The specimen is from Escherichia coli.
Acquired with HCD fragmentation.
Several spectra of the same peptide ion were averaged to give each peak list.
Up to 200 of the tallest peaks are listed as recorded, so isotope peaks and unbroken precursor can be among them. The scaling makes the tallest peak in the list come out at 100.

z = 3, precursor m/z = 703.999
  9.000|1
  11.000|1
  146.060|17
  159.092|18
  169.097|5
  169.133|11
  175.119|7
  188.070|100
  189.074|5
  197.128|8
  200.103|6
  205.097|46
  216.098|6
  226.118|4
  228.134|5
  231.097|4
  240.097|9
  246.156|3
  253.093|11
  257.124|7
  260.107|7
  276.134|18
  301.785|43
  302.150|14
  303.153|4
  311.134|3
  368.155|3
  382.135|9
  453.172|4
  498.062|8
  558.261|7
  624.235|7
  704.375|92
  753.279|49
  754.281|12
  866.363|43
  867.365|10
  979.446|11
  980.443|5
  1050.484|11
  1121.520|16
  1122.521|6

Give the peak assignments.
205.097 y1+; 276.134 y2+; 253.093 b2+; 382.135 b3+; 453.172 b4+; 624.235 b6+; 753.279 b7+; 866.363 b8+; 979.446 b9+; 1050.484 b10+; 1121.520 b11+; 200.103 QA internal; 216.098 NT internal; 228.134 LN internal; 231.097 TE internal; 257.124 QQ internal; 159.092 W immonium; 754.281 b7+ isotope; 867.365 b8+ isotope; 980.443 b9+ isotope; 1122.521 b11+ isotope

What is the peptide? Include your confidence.
DHEAGNEILAALNTEQQAW (99%)

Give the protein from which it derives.
Lipopolysaccharide heptosyltransferase 2 (waaF, P37692), residues 224 to 242.

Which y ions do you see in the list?
y1 and y2.

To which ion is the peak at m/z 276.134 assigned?
m/z 276.134 corresponds to y2+, i.e. the last 2 residues (AW), charge 1+.